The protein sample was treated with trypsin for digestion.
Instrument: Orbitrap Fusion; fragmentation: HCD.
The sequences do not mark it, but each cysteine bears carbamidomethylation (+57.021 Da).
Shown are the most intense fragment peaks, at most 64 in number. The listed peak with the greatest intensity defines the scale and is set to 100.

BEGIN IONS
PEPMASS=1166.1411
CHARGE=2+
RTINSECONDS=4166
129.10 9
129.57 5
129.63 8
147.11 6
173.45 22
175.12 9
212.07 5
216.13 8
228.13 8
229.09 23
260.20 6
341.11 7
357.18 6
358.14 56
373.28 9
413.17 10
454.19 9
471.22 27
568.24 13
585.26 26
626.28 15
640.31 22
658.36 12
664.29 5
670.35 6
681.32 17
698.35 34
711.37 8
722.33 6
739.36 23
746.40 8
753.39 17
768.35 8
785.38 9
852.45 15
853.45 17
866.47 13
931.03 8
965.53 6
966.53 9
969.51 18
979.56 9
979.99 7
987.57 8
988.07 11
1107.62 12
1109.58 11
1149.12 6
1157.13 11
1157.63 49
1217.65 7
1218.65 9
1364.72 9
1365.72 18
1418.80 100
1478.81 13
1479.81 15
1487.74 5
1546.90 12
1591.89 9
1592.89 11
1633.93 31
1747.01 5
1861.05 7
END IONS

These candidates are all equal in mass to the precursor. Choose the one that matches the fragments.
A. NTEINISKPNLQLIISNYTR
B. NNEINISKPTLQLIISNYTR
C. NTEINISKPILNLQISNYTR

B

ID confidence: very strong
Fragment matches: 175.12 is y1, 212.07 is b2-NH3, 216.13 is int(SK), 228.13 is int(IN), 229.09 is b2, 341.11 is b3-NH3, 357.18 is int(NEI), 358.14 is b3, 454.19 is b4-NH3, 471.22 is b4, 568.24 is b5-NH3, 585.26 is b5, 640.31 is y5, 670.35 is a6, 681.32 is b6-NH3, 698.35 is b6, 753.39 is y6, 768.35 is b7-NH3, 785.38 is b7, 866.47 is y7, 931.03 is y16^2, 979.56 is y8, 987.57 is y17^2, 988.07 is y17^2 M+1, 1107.62 is y9, 1157.13 is parent-H2O^2, 1157.63 is parent-NH3^2, 1418.80 is y12, 1546.90 is y13, 1633.93 is y14, 1747.01 is y15, 1861.05 is y16